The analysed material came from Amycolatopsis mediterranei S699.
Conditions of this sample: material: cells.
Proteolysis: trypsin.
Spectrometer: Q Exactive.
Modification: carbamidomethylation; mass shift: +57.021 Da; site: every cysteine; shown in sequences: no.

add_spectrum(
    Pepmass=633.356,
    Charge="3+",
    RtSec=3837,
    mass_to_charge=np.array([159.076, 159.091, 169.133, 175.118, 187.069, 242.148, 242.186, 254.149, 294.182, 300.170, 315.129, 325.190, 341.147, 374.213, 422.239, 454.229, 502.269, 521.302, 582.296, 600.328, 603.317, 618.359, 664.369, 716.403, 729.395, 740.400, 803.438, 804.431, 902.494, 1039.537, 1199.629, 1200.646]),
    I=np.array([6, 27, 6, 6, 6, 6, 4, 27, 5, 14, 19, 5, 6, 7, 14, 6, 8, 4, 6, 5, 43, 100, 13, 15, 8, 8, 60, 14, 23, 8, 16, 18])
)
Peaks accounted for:
294.182: y2
422.239: y4
521.302: y5
618.359: y6
1199.629: y11
600.328: y11++
664.369: y12++
159.076: b2
1039.537: b9
729.395: y7-NH3
254.149: b3-H2O
242.148: int(LQ)
242.186: int(LK)
300.170: int(LW)
341.147: int(PEN)
454.229: int(PENL)
159.091: Imm-W
Best match: GTLWLKPENLQPVGAFK, probability 99%
Monoisotopic mass: 1897.0462 Da | Matched intensity: 53% | From protein: threonine ammonia-lyase (RAM_44045, A0A9R0UDT4) | Position in protein: 34-50 | Species: Amycolatopsis mediterranei | Precursor neutral mass: 1897.046 Da | Stretches of unproven order: G1-T2, L3-L5, P7-N9, L10-Q11, G14-A15, F16-K17
Another precursor seems to contribute: ADQLAAVASGLVSLTQGAAR [z=3] - y1 175.118, b2 187.069, b3 315.129, y4 374.213, y5 502.269, y6 603.317, y7 716.403, y8 803.438